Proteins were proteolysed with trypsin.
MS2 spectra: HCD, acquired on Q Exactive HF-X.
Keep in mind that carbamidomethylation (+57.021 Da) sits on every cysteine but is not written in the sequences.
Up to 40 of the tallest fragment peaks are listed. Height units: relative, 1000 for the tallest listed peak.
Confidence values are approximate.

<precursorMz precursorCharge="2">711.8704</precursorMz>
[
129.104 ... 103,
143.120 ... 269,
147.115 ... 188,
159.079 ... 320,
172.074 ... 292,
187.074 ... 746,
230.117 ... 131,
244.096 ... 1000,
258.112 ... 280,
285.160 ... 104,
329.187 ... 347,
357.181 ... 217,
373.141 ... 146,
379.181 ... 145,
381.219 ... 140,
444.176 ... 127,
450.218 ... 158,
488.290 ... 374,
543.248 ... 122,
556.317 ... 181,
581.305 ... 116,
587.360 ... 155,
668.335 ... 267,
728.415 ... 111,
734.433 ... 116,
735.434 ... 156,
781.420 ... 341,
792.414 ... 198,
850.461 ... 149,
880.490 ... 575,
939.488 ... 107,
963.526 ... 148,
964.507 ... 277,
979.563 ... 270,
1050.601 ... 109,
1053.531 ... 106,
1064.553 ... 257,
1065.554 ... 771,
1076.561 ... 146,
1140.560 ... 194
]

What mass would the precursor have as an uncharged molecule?
That works out to 1421.726 Da: (m/z − 1.00728) × 2.

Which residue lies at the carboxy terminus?
K, that is, lysine.

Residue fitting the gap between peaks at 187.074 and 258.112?
With a residue mass of 71.037, alanine (A) matches the gap of 71.038.

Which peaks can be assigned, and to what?
147.115 [y1 +K], 381.219 [y3 +YA], 581.305 [y5 +AE], 668.335 [y6 +S], 781.420 [y7 +L], 880.490 [y8 +V], 979.563 [y9 +V], 1050.601 [y10 +A], 187.074 [b2 +GE], 258.112 [b3 +A], 373.141 [b4 +D], 444.176 [b5 +A], 543.248 [b6 +V], 129.104 [y1-H2O], 159.079 [a2], 230.117 [a3], 357.181 [int(ADAV)]

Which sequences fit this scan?
GEADAVVLSAEYAK (confident)
Probably mixed in: GNISNFTQLAGM(+15.99)R, 2+, precursor 712.86. Ions: 172.074 [b2], 285.160 [b3], 379.181 [y3], 450.218 [y4], 792.414 [y7], 939.488 [y8], 1053.531 [y9], 1140.560 [y10]